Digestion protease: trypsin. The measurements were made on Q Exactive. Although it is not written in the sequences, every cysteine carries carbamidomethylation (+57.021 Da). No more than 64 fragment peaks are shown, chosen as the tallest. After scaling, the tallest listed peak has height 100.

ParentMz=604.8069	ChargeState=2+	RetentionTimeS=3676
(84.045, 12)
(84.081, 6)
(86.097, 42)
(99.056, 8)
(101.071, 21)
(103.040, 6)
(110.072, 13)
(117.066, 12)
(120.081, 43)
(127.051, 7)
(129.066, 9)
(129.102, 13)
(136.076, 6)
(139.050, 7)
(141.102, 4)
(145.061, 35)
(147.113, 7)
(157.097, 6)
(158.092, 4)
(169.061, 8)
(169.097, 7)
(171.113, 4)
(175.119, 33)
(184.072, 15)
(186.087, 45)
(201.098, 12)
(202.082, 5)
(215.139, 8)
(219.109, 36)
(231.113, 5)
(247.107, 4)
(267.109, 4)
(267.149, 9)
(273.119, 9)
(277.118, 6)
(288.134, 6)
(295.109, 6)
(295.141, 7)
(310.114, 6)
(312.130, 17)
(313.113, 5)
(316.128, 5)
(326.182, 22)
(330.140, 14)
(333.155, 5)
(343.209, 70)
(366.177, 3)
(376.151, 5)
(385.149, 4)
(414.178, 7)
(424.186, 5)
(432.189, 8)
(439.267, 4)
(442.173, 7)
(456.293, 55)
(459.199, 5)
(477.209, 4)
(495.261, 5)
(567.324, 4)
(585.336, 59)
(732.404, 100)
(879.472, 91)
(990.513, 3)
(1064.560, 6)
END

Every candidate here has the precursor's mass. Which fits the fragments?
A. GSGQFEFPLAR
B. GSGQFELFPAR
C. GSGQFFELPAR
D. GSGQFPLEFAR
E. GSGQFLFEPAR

Option: C; peptide: GSGQFFELPAR. Compare the matched b and y ions: 9 for A, 9 for B, 11 for C, 8 for D and 9 for E.

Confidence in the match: near certain, 99%
Interpreted peaks: y6 732.40, y7 879.47, y3 343.21, y5 585.34, y4 456.29, GQ internal 186.09, imm F 120.08, imm L/I 86.10, b2 145.06, y1 175.12, y3-NH3 326.18, imm Q 101.07, b4-H2O 312.13, b3-H2O 184.07, b4 330.14, a2 117.07, imm E-H2O 84.05, SGQ internal 273.12, b2-H2O 127.05, PA internal 169.10, y9 1064.56, FE internal 277.12, b3 202.08, b5-H2O 459.20, GQF internal 333.16, y8-H2O++ 495.26, b4-NH3 313.11, FFE internal 424.19, y5-H2O 567.32, b5 477.21, y4-NH3 439.27, PA-CO internal 141.10, y1-NH3 158.09, y8-NH3 990.51